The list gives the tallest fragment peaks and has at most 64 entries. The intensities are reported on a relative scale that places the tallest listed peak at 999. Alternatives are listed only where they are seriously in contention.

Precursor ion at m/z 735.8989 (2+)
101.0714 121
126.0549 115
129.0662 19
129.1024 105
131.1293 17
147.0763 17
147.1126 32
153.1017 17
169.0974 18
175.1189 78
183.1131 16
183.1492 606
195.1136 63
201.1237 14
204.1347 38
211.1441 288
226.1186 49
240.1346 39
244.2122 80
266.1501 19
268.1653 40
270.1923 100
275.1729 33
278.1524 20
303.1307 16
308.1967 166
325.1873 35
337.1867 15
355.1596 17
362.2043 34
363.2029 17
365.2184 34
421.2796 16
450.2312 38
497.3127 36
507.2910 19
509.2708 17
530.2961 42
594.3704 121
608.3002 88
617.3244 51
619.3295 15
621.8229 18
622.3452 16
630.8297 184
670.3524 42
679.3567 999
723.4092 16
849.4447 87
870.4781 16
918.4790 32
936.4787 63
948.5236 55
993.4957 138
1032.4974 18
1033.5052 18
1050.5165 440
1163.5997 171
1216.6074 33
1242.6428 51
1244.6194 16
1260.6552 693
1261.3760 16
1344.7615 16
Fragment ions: 175.1189 y1 | 363.2029 y3 | 450.2312 y4 | 608.3002 y6 | 849.4447 y9 | 936.4787 y10 | 993.4957 y11 | 1050.5165 y12 | 1163.5997 y13 | 1260.6552 y14 | 630.8297 y14 2+ | 679.3567 y15 2+ | 211.1441 b2 | 308.1967 b3 | 421.2796 b4 | 1032.4974 y12-H2O | 1242.6428 y14-H2O | 621.8229 y14-H2O 2+ | 670.3524 y15-H2O 2+ | 183.1492 a2 | 101.0714 int(GA-CO) | 129.0662 int(GA) | 183.1131 int(SL-H2O) | 195.1136 int(PP) | 201.1237 int(SL) | 268.1653 int(PLG) | 325.1873 int(PLGG) | 365.2184 int(PPLG) | 509.2708 int(PPLGGS) | 1033.5052 y12-H2O isotope
Rank 1: LPPLGGSLGAGTSTSR - secure, 99%
Theoretical neutral mass: 1469.7838 Da
Intensity explained: 78%
From protein: Mitochondrial import receptor subunit TOM40 homolog (TOMM40, O96008)
Protein positions: 37-52

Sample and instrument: Sample species: Homo sapiens. Conditions of this sample: material: primary macrophages; treatment: uninfected; time: 6 h; extract: phosphopeptide enrichment (iron affinity); method: Q Exactive positive DDA top10 HCD, 110 min gradient. The experiment used HCD for fragmentation.